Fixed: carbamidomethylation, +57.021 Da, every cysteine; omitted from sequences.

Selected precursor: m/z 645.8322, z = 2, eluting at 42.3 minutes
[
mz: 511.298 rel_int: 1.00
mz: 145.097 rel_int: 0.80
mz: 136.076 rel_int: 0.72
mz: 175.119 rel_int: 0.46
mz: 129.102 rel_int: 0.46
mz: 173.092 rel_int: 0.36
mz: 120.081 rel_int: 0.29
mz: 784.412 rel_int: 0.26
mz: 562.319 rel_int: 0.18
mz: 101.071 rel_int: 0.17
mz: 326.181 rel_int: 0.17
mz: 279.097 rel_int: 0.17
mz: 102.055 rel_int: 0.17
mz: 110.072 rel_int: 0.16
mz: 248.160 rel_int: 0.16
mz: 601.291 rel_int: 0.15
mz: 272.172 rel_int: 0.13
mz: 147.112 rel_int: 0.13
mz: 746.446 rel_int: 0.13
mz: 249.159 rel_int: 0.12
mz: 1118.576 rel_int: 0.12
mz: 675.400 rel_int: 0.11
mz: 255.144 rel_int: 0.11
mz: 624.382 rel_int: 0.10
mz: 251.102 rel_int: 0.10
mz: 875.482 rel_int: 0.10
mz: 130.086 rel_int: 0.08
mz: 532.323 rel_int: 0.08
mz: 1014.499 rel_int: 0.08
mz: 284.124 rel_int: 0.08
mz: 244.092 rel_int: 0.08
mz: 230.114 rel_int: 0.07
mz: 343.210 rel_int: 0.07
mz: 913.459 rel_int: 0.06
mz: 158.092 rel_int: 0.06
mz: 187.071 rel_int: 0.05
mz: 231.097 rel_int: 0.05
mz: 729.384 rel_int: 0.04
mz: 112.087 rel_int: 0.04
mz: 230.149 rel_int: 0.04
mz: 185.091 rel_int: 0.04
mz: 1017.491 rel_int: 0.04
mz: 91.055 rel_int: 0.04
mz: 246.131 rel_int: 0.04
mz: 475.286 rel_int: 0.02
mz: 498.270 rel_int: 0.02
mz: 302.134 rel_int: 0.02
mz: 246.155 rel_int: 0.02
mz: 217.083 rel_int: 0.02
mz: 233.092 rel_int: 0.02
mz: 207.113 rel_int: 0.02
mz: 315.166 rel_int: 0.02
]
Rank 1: TAGGEEALSNITK (0.99)
Modifications: none
Formula: C53H91N15O22
Calculated mass: 1289.6463 Da
Explained intensity: 38%
Bonds covered: 9 of 12
Measured neutral mass: 1289.650 Da
Residues whose order the peaks leave open: T1-A2, G4-E5, N10-I11
Fragment assignments: 102.06 E immonium; 129.10 y1-18; 130.09 y1-17; 145.10 a2; 147.11 y1; 173.09 b2; 230.11 b3; 230.15 y2-18; 244.09 GGE internal; 248.16 y2; 315.17 LSN internal; 475.29 y4; 562.32 y5; 675.40 y6; 746.45 y7; 875.48 y8; 1118.58 y11

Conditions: Origin (species): Arabidopsis thaliana. Liquid-grown seedling roots treated with NAA; DTSSP crosslinking, microsome solubilisation in CHAPS, anti-GFP magnetic bead co-IP; short SDS-PAGE, in-gel trypsin digestion; C18 nanoLC 60 min gradient, Q Exactive HF, top-12 HCD. Sample details: strain: Col-0; material: roots; treatment: naphthyl acetic acid; dose: 5 µM; time: 3 days after treatment (17 days growth); medium: 0.3x Murashige and Skoog, 1% sucrose, liquid; extract: anti-GFP co-immunoprecipitation of crosslinked microsomes. Protease: trypsin.